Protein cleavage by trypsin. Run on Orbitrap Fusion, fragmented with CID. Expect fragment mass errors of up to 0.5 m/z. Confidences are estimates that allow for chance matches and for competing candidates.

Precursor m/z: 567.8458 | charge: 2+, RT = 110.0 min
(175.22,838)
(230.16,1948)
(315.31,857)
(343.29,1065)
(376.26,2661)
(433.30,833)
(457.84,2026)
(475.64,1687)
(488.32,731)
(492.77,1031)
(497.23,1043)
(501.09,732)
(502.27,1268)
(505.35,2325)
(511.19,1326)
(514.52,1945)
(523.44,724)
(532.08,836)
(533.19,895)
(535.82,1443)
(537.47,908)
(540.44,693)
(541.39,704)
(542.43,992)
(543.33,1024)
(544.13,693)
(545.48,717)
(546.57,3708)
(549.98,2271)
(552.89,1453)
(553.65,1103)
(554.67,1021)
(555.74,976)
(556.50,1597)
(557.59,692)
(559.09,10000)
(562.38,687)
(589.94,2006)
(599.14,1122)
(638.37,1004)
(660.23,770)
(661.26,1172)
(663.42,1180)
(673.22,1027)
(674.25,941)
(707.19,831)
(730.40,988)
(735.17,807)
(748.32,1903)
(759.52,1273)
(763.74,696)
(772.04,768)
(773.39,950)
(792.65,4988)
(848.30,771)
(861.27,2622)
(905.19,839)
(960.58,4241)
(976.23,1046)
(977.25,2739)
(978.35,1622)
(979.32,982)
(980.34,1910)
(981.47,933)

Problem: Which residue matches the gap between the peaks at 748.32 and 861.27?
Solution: The step is 112.95; leucine or isoleucine (L/I) has residue mass 113.08 and matches it.

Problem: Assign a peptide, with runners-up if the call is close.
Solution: [+229.1629]-IGNFSIVR, 99%

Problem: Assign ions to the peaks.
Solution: {"y1": 175.22, "a1": 315.31, "b1": 343.29, "b3-NH3": 497.23, "prec-H2O 2+": 559.09, "b4": 661.26, "b5-H2O": 730.40, "b5": 748.32, "y7": 792.65, "b6": 861.27, "b7": 960.58}

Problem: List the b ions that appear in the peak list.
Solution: b1, b4, b5, b6 and b7.

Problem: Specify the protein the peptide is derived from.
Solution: Rho guanine nucleotide exchange factor 18 (ARHGEF18, Q6ZSZ5), residues 581 to 588.

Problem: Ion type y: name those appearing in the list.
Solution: y1 and y7.